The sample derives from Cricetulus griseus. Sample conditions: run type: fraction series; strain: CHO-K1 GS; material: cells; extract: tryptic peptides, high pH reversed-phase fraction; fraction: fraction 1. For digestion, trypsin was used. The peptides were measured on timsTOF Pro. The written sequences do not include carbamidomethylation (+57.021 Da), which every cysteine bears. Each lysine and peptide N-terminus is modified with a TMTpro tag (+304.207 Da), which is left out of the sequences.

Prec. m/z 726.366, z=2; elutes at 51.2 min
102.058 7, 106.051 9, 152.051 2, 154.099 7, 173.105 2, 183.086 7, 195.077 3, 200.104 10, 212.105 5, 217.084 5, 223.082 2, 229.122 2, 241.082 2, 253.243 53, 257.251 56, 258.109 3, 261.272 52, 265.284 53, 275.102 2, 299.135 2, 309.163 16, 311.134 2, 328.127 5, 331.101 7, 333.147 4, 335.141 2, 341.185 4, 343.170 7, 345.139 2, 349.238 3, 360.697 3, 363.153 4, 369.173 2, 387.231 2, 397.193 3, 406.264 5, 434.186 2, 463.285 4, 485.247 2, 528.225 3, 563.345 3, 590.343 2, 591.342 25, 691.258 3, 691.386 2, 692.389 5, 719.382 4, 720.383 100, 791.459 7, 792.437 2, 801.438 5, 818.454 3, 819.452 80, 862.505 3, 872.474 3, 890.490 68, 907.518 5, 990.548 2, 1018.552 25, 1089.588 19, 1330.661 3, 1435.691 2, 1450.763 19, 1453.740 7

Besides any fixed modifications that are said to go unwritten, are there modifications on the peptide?
No.

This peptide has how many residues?
It contains 11 residues.

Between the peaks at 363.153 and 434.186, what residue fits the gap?
The spacing comes out at 71.033. That corresponds to alanine (A), residue mass 71.037.

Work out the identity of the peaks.
106.051 is y1 +S, 363.153 is y3 +QE, 434.186 is y4 +A, 406.264 is b1 +T, 463.285 is b2 +G, 591.342 is b3 +Q, 720.383 is b4 +E, 819.452 is b5 +V, 890.490 is b6 +A, 1018.552 is b7 +Q, 1089.588 is b8 +A, 217.084 is y2-H2O, 345.139 is y3-H2O, 801.438 is b5-H2O, 872.474 is b6-H2O, 563.345 is a3, 692.389 is a4, 791.459 is a5, 200.104 is int. AQ, 258.109 is int. QE

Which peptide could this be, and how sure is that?
TGQEVAQAQES
Certainty: confident, 99%

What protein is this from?
Protein FAM107B (Fam107b, G3GVR4), residues 151 to 161.